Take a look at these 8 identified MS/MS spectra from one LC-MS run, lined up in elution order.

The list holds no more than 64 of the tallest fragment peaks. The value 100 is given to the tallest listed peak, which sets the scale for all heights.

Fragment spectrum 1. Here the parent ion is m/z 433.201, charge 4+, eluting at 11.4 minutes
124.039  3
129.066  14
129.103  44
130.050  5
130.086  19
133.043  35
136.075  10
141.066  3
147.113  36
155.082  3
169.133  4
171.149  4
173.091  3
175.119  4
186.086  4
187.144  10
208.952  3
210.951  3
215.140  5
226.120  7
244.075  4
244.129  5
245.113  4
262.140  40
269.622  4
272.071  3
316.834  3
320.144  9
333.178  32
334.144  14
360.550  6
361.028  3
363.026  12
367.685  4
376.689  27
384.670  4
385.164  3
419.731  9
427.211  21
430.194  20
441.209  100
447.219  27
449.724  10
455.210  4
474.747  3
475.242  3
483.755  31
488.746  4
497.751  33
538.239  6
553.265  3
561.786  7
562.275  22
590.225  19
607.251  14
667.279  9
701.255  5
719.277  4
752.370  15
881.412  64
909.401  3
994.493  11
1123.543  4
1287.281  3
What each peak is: 129.103 = y1-H2O | 130.086 = y1-NH3 | 133.043 = Imm-C(cam) | 147.113 = y1 | 186.086 = NA internal | 187.144 = a2 | 215.140 = b2 | 244.129 = y2-H2O | 245.113 = y2-NH3 | 262.140 = y2 | 333.178 = y3 | 367.685 = b6-H2O^2+ | 376.689 = b6^2+ | 430.194 = y4-NH3 | 441.209 = b7^2+ | 447.219 = y4 | 488.746 = b8-H2O^2+ | 497.751 = b8^2+ | 538.239 = HRED internal | 553.265 = b9-H2O^2+ | 562.275 = b9^2+ | 590.225 = y5-NH3 | 607.251 = y5 | 752.370 = b6 | 881.412 = b7 | 994.493 = b8 | 1123.543 = b9
Rank 1: LTHREDEIEC[Carbamidomethyl]NADK, very strong, 99%
Cleavages seen: 9 of 13 | Measured neutral mass: 1728.775 Da

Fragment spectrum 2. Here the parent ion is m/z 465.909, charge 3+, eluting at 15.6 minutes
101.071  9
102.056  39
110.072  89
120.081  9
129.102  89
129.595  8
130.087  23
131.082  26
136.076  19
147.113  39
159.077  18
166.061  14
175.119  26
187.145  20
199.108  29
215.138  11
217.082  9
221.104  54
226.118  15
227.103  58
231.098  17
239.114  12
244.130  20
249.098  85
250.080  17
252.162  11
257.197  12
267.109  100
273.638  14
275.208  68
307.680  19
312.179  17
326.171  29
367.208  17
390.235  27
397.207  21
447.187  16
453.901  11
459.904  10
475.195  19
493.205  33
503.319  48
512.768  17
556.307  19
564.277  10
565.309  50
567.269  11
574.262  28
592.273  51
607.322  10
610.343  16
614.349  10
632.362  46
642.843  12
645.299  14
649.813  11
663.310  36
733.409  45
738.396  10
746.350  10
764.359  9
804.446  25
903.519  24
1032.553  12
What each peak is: 102.056 = a1 | 110.072 = Imm-H | 129.102 = y1-H2O | 129.595 = y2-NH3^2+ | 130.087 = y1-NH3 | 147.113 = y1 | 199.108 = PE-CO internal | 227.103 = PE internal | 231.098 = TE internal | 239.114 = a2 | 244.130 = DK internal | 249.098 = b2-H2O | 252.162 = y4^2+ | 257.197 = y2-H2O | 267.109 = b2 | 275.208 = y2 | 307.680 = y5-H2O^2+ | 326.171 = PEV internal | 367.208 = y6^2+ | 390.235 = y3 | 397.207 = PEVA internal | 459.904 = p-H2O^3+ | 475.195 = b4-H2O | 493.205 = b4 | 503.319 = y4 | 556.307 = y10-H2O^2+ | 564.277 = a5 | 565.309 = y10^2+ | 574.262 = b5-H2O | 592.273 = b5 | 614.349 = y5-H2O | 632.362 = y5 | 645.299 = b6-H2O | 663.310 = b6 | 733.409 = y6 | 746.350 = b7-H2O | 764.359 = b7 | 804.446 = y7 | 903.519 = y8 | 1032.553 = y9
Rank 1: EHPEVATELDKK, very strong, 99%
Cleavages seen: 10 of 11 | Measured neutral mass: 1394.705 Da

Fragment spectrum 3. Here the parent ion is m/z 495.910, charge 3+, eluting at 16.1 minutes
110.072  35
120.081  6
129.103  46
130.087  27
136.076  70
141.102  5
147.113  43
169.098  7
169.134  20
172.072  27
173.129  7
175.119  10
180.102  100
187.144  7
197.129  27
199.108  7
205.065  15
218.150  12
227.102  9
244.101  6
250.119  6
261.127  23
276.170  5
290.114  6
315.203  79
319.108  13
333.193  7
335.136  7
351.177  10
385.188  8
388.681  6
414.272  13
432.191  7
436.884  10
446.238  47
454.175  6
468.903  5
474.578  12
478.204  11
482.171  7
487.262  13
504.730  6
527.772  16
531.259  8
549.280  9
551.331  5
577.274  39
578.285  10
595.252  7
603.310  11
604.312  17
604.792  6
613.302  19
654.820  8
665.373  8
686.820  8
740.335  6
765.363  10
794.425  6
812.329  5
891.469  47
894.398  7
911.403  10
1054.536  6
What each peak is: 110.072 = Imm-H | 129.103 = y1-H2O | 130.087 = y1-NH3 | 136.076 = Imm-Y | 141.102 = PA-CO internal | 147.113 = y1 | 169.098 = PA internal | 172.072 = GN internal | 197.129 = b2-CH4SO | 199.108 = PE-CO internal | 205.065 = M[Oxidation]G internal | 218.150 = y2 | 227.102 = PE internal | 261.127 = b2 | 276.170 = y5^2+ | 315.203 = y3 | 319.108 = M[Oxidation]GN internal | 333.193 = y6^2+ | 335.136 = GNY internal | 351.177 = NHV internal | 414.272 = y4 | 432.191 = b4 | 446.238 = y8^2+ | 474.578 = p-CH4SO^3+ | 478.204 = PENH internal | 482.171 = M[Oxidation]GNY internal | 527.772 = y9^2+ | 531.259 = b5-CH4SO | 551.331 = y5 | 577.274 = PENHV internal | 578.285 = PENHV internal 13C | 595.252 = b5 | 604.792 = y11-NH3^2+ | 613.302 = y11^2+ | 654.820 = y12-CH4SO^2+ | 665.373 = y6 | 686.820 = y12^2+ | 794.425 = y7 | 891.469 = y8 | 1054.536 = y9
Rank 1: LM[Oxidation]GNYPENHVPAK, very strong, 99%
Cleavages seen: 11 of 12 | Measured neutral mass: 1484.708 Da

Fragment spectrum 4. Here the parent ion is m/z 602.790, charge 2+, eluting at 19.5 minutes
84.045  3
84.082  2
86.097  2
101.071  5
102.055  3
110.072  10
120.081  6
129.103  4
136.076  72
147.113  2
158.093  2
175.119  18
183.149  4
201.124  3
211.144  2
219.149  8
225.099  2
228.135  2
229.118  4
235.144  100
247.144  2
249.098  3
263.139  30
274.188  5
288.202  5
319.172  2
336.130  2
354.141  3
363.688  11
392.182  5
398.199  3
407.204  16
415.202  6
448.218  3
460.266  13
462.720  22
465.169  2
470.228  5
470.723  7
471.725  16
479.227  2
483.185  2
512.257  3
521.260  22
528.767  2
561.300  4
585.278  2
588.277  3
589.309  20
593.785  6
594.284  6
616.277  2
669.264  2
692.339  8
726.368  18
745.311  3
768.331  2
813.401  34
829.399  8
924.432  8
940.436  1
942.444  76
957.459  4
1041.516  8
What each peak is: 84.045 = Imm-E-H2O | 102.055 = Imm-E | 110.072 = Imm-H | 136.076 = Imm-Y | 158.093 = y1-NH3 | 175.119 = y1 | 201.124 = VE-CO internal | 225.099 = SH internal | 229.118 = VE internal | 235.144 = a2 | 263.139 = b2 | 274.188 = y2 | 336.130 = ESH-H2O internal | 354.141 = ESH internal | 363.688 = y5^2+ | 392.182 = b3 | 398.199 = y6-H2O^2+ | 407.204 = y6^2+ | 415.202 = EWV internal | 460.266 = y3 | 462.720 = y7-H2O^2+ | 471.725 = y7^2+ | 483.185 = ESHE internal | 512.257 = y8-H2O^2+ | 521.260 = y8^2+ | 588.277 = a5 | 589.309 = y4 | 593.785 = p-H2O^2+ | 594.284 = p-NH3^2+ | 616.277 = b5 | 726.368 = y5 | 745.311 = b6 | 813.401 = y6 | 924.432 = y7-H2O | 942.444 = y7 | 1041.516 = y8
Rank 1: YVESHEWVR, very strong, 99%
Cleavages seen: 8 of 8 | Measured neutral mass: 1203.565 Da

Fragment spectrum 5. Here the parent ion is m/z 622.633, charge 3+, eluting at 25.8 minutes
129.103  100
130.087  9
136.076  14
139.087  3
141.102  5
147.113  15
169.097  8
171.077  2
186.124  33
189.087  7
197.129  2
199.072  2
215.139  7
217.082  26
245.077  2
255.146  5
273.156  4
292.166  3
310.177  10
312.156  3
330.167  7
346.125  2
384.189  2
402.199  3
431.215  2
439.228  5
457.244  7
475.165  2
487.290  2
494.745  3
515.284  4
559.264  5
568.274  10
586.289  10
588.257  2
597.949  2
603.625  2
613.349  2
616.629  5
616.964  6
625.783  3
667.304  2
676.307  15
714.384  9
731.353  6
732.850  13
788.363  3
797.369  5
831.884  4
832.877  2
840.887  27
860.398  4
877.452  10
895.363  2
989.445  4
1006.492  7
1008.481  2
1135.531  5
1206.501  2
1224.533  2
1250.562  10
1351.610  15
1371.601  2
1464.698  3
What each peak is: 129.103 = y1-H2O | 130.087 = y1-NH3 | 136.076 = Imm-Y | 147.113 = y1 | 169.097 = b2-NH3 | 186.124 = b2 | 189.087 = SE-CO internal | 197.129 = IT-H2O internal | 199.072 = SE-H2O internal | 215.139 = IT internal | 217.082 = SE internal | 245.077 = DE internal | 255.146 = b3-H2O | 273.156 = b3 | 292.166 = y2-H2O | 310.177 = y2 | 312.156 = SEI-H2O internal | 330.167 = SEI internal | 346.125 = TDE internal | 384.189 = b4-H2O | 402.199 = b4 | 431.215 = SEIT internal | 439.228 = y6^2+ | 457.244 = y3 | 475.165 = TDEE internal | 487.290 = a5 | 494.745 = y7-H2O^2+ | 515.284 = b5 | 559.264 = y8-H2O^2+ | 568.274 = y8^2+ | 586.289 = y4 | 603.625 = y14^3+ | 616.629 = p-H2O^3+ | 616.964 = p-NH3^3+ | 625.783 = y9^2+ | 667.304 = y10-H2O^2+ | 676.307 = y10^2+ | 714.384 = y5 | 731.353 = b7 | 732.850 = y11^2+ | 788.363 = y12-H2O^2+ | 797.369 = y12^2+ | 831.884 = y13-H2O^2+ | 840.887 = y13^2+ | 860.398 = b8 | 877.452 = y6 | 989.445 = b9 | 1006.492 = y7 | 1135.531 = y8 | 1250.562 = y9 | 1351.610 = y10 | 1464.698 = y11
Rank 1: GKSEITDEEYKEFYK, very strong, 99%
Cleavages seen: 14 of 14 | Measured neutral mass: 1864.877 Da

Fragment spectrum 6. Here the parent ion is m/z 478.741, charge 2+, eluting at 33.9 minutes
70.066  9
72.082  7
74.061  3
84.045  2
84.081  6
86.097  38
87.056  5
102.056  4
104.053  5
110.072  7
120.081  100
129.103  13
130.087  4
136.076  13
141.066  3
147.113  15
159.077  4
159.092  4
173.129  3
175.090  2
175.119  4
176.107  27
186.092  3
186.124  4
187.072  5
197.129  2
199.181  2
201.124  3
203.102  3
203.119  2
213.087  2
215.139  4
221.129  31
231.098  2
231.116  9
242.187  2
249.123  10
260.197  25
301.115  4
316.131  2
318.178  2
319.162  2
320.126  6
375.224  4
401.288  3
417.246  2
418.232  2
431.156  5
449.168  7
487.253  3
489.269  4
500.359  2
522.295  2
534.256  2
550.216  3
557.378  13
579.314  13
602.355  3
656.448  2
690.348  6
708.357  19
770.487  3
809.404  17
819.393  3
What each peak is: 74.061 = Imm-T | 84.045 = Imm-E-H2O | 84.081 = Imm-K-NH3 | 86.097 = Imm-L/I | 102.056 = Imm-E | 120.081 = Imm-F | 129.103 = y1-H2O | 130.087 = y1-NH3 | 147.113 = y1 | 159.077 = EG-CO internal | 187.072 = EG internal | 203.102 = TE-CO internal | 213.087 = TE-H2O internal | 221.129 = a2 | 231.098 = TE internal | 231.116 = b2-H2O | 242.187 = y2-H2O | 249.123 = b2 | 260.197 = y2 | 320.126 = GFD internal | 375.224 = y3 | 449.168 = EGFD internal | 522.295 = y4 | 579.314 = y5 | 690.348 = y6-H2O | 708.357 = y6 | 809.404 = y7
Rank 1: FTEGFDIK, very strong, 99%
Cleavages seen: 7 of 7 | Measured neutral mass: 955.467 Da

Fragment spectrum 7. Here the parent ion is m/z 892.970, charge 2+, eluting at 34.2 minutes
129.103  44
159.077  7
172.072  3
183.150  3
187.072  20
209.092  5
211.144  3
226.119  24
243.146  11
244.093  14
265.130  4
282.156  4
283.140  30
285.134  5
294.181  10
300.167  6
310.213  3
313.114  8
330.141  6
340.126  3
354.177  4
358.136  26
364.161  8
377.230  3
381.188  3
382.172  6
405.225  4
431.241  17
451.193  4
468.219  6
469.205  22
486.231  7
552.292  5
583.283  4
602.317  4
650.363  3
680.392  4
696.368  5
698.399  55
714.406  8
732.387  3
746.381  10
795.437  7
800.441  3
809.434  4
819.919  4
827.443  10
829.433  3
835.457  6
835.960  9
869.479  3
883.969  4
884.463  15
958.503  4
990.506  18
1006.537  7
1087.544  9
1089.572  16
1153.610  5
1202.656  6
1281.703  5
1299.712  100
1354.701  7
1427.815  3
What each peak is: 129.103 = y1-H2O | 159.077 = a2 | 172.072 = GN internal | 183.150 = PI-CO internal | 187.072 = b2 | 211.144 = PI internal | 243.146 = NK internal | 244.093 = b3 | 285.134 = HF internal | 294.181 = y2 | 300.167 = GNK internal | 310.213 = PIV internal | 330.141 = a4 | 340.126 = b4-H2O | 358.136 = b4 | 405.225 = PGLH internal | 431.241 = y3 | 468.219 = b5-H2O | 469.205 = b5-NH3 | 486.231 = b5 | 552.292 = PGLHF internal | 583.283 = b6 | 602.317 = PIVYE internal | 650.363 = y11^2+ | 696.368 = b7 | 698.399 = y6 | 714.406 = y12^2+ | 746.381 = b14^2+ | 795.437 = b8 | 809.434 = y7-H2O | 819.919 = b15^2+ | 827.443 = y7 | 835.457 = y15^2+ | 835.960 = y15^2+ 13C | 883.969 = p-H2O^2+ | 884.463 = p-NH3^2+ | 958.503 = b9 | 990.506 = y8 | 1087.544 = b10 | 1089.572 = y9 | 1202.656 = y10 | 1281.703 = y11-H2O | 1299.712 = y11 | 1354.701 = b13 | 1427.815 = y12
Rank 1: DAGNKPIVYEPGLHFK, very strong, 99%
Cleavages seen: 13 of 15 | Measured neutral mass: 1783.925 Da

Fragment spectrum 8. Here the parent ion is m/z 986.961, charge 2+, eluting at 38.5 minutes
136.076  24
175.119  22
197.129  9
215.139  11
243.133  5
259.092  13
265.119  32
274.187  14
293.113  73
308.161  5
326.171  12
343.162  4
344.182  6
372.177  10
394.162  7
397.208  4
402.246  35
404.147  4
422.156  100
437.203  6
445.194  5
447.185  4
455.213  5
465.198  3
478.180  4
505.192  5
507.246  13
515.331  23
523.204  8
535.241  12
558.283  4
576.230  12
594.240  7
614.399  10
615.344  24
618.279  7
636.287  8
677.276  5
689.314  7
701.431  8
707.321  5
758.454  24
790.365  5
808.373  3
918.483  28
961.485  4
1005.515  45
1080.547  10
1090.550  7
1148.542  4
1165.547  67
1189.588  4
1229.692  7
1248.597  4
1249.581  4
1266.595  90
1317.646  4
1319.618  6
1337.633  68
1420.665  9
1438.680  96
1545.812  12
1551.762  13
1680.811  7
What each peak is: 136.076 = Imm-Y | 175.119 = y1 | 197.129 = IT-H2O internal | 215.139 = IT internal | 243.133 = EI internal | 259.092 = EE internal | 265.119 = a2 | 274.187 = y2 | 293.113 = b2 | 326.171 = EIT-H2O internal | 344.182 = EIT internal | 372.177 = EEI internal | 394.162 = a3 | 402.246 = y3 | 404.147 = b3-H2O | 422.156 = b3 | 507.246 = a4 | 515.331 = y4 | 535.241 = b4 | 614.399 = y5 | 618.279 = b5-H2O | 636.287 = b5 | 689.314 = b6-H2O | 701.431 = y6 | 707.321 = b6 | 758.454 = y7 | 790.365 = b7-H2O | 808.373 = b7 | 918.483 = y8 | 1005.515 = y9 | 1165.547 = y10 | 1266.595 = y11 | 1319.618 = y12-H2O | 1337.633 = y12 | 1420.665 = y13-H2O | 1438.680 = y13 | 1551.762 = y14 | 1680.811 = y15
Rank 1: YEEITATC[Carbamidomethyl]SC[Carbamidomethyl]GSVIQVR, very strong, 99%
Cleavages seen: 15 of 16 | Measured neutral mass: 1971.907 Da

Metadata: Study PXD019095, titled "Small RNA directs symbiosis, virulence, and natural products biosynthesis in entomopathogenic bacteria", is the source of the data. The analysed material came from Photorhabdus laumondii. Digest: trypsin. Analysis was carried out on Q Exactive.